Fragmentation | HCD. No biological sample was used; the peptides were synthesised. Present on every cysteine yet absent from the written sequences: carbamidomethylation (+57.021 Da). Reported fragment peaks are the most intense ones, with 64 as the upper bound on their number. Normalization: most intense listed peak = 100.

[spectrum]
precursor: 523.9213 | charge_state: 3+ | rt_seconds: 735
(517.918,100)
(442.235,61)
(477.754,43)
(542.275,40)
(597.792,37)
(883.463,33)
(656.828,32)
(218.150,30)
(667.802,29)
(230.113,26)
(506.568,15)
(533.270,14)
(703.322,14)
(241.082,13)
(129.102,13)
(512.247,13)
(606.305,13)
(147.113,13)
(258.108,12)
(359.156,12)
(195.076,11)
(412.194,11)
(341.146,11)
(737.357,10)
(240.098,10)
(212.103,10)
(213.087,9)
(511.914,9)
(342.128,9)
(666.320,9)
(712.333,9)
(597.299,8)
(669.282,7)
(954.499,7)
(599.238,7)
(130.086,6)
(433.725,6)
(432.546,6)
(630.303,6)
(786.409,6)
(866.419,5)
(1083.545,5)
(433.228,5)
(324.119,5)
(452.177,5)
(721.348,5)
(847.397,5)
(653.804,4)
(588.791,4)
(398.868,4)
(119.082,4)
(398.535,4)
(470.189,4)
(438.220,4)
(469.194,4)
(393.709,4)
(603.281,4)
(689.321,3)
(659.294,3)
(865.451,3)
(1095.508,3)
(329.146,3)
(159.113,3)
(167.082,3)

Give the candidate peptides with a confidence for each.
{"QETQEAPGPREEAK": "high"}

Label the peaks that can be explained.
147.113 = y1 | 218.150 = y2 | 786.409 = y7 | 393.709 = y7++ | 883.463 = y8 | 442.235 = y8++ | 954.499 = y9 | 477.754 = y9++ | 1083.545 = y10 | 542.275 = y10++ | 606.305 = y11++ | 656.828 = y12++ | 438.220 = y12+++ | 721.348 = y13++ | 258.108 = b2 | 359.156 = b3 | 712.333 = b13++ | 129.102 = y1-H2O | 130.086 = y1-NH3 | 865.451 = y8-H2O | 433.228 = y8-H2O++ | 433.725 = y8-NH3++ | 533.270 = y10-H2O++ | 597.299 = y11-H2O++ | 597.792 = y11-NH3++ | 240.098 = b2-H2O | 241.082 = b2-NH3 | 341.146 = b3-H2O | 342.128 = b3-NH3 | 470.189 = b4-NH3 | 669.282 = b6-H2O | 603.281 = b11-H2O++ | 667.802 = b12-H2O++ | 703.322 = b13-H2O++ | 230.113 = a2 | 517.918 = prec-H2O+++ | 329.146 = internal-QEA | 512.247 = internal-PREE | 666.320 = internal-PGPREE